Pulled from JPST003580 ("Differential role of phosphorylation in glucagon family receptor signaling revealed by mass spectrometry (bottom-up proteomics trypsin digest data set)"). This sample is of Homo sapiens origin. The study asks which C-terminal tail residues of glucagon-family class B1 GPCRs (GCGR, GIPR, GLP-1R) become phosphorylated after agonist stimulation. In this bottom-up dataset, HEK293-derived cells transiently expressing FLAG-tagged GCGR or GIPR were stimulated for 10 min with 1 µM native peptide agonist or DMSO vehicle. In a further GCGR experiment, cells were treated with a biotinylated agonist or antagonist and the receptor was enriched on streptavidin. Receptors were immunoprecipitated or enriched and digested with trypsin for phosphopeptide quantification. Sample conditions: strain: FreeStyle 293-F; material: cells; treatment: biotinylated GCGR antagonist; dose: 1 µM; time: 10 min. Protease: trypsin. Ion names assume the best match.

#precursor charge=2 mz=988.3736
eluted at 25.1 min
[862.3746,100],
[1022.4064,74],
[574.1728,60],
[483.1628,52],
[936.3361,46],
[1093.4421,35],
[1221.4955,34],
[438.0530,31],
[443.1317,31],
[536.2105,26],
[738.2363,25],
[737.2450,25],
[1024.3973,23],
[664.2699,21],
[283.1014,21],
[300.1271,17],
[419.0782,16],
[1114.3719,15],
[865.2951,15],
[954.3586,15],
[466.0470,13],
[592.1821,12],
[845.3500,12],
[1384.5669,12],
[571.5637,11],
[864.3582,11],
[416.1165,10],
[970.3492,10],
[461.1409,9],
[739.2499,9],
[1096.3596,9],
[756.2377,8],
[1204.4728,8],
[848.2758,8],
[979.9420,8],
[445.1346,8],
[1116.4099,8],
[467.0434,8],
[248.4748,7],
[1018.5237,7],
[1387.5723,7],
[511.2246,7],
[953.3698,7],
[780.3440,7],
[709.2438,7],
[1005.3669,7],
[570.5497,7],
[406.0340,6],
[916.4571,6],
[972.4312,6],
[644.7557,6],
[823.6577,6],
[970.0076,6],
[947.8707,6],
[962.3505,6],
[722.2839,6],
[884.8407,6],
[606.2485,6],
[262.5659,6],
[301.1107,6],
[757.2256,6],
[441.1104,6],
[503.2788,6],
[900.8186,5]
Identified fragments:
  536.21 y4
  664.27 y5
  862.37 y7
  1022.41 y8
  1093.44 y9
  1221.50 y10
  1384.57 y11
  301.11 b2
  461.14 b3
  592.18 b4
  954.36 b7
  1114.37 b8
  845.35 y7-NH3
  1005.37 y8-NH3
  1204.47 y10-NH3
  283.10 b2-H2O
  443.13 b3-H2O
  574.17 b4-H2O
  737.25 b5-H2O
  738.24 b5-NH3
  865.30 b6-H2O
  936.34 b7-H2O
  1096.36 b8-H2O
Best match: (+57.02)-ENC(+57.02)MYQAC(+57.02)PTQDC(+57.02)NK
Confidence in the match: possible, 40%
Competing matches: E(+57.02)NC(+57.02)MYQAC(+57.02)PTQDC(+57.02)NK [unlikely, 20%]